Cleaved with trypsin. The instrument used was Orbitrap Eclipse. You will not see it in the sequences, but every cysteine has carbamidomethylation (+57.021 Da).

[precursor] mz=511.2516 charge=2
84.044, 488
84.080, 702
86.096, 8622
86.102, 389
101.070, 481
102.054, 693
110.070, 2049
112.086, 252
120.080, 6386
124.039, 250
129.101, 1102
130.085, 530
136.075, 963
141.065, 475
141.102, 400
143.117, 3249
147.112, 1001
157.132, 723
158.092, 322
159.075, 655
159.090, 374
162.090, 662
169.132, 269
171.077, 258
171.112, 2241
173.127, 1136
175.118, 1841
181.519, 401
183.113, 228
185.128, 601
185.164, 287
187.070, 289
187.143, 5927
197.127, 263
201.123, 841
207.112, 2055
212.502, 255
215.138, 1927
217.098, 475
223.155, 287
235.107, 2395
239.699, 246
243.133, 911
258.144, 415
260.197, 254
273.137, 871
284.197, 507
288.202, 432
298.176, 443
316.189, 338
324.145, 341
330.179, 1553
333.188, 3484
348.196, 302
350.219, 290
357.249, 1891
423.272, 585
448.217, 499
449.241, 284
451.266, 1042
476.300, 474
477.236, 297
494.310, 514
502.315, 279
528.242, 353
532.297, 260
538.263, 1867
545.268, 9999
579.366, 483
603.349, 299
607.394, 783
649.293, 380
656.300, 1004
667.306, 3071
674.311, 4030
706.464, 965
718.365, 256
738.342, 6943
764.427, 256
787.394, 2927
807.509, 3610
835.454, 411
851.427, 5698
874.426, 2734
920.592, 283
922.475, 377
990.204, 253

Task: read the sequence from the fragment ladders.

The 2+ precursor ion, m/z 511.2516, has neutral mass 1020.489 Da.

y-ion ladder, read starting at the C-terminus, from H2O plus a proton (19.018):
y1 175.118: +156.100 = R
y3 333.188: +158.070 = possibly A + S, or G + T (order not shown)
y4 448.217: +115.029 = D
y5 545.268: +97.051 = P
y6 674.311: +129.043 = E
y7 787.394: +113.083 = L/I
y8 874.426: +87.032 = S
From: last y ion; to: whole peptide (MH+); difference: 147.07 = F

The b series goes from the N-terminus, and its starting value is a proton (1.007):
b2 235.107: +234.100 = possibly A + Y, or F + S, or H + P (order not shown)
b3 348.196: +113.089 = L/I
b4 477.236: +129.040 = E

The steps fix FSLEPD[158.070]R, where a mass stands for residues that they leave open. Mass does not tell L from I, so L stands for either.

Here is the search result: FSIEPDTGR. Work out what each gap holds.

158.070 = TG (calculated 158.069)
Whole peptide: calculated 1020.488 Da, measured 1020.489.

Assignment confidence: 99%
Fragment matches: 84.044 imm E-H2O, 86.096 imm L/I, 102.054 imm E, 112.086 imm R-NH3, 120.080 imm F, 141.065 internal TG-H2O, 158.092 y1-NH3, 159.075 internal TG, 173.127 internal SI-CO, 175.118 y1, 183.113 internal SI-H2O, 201.123 internal SI, 207.112 a2, 215.138 internal IE-CO, 217.098 b2-H2O, 235.107 b2, 243.133 internal IE, 273.137 y5(2+), 330.179 b3-H2O, 333.188 y3, 348.196 b3, 448.217 y4, 449.241 a4, 477.236 b4, 528.242 y5-NH3, 545.268 y5, 656.300 y6-H2O, 674.311 y6, 787.394 y7, 874.426 y8